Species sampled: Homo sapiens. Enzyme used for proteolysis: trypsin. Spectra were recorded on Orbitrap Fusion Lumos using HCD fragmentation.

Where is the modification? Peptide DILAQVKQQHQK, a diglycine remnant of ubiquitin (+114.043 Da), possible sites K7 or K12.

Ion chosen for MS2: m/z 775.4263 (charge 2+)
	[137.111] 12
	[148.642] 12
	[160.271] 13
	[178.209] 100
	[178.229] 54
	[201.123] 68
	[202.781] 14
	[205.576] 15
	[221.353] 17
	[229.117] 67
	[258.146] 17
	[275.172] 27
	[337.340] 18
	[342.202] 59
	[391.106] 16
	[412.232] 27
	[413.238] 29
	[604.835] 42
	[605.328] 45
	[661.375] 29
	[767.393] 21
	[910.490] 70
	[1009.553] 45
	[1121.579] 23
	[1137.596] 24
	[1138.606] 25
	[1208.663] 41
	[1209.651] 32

The modification is located at K7, i.e. DILAQVK(gg)QQHQK. The ion evidence from y2 at 275.172, y3 at 412.232 and b9 at 1138.606 matches a modified K7 and not a modification on K12.

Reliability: 0.99
Labelled peaks: 910.49: y6; 201.12: a2; 229.12: b2; 342.20: b3; 1009.55: y7; 604.84: y9++; 1208.66: y9; 661.38: y10++; 413.24: b4; 412.23: y3; 275.17: y2; 1138.61: b9; 1137.60: y8; 1121.58: b9-NH3; 258.15: y2-NH3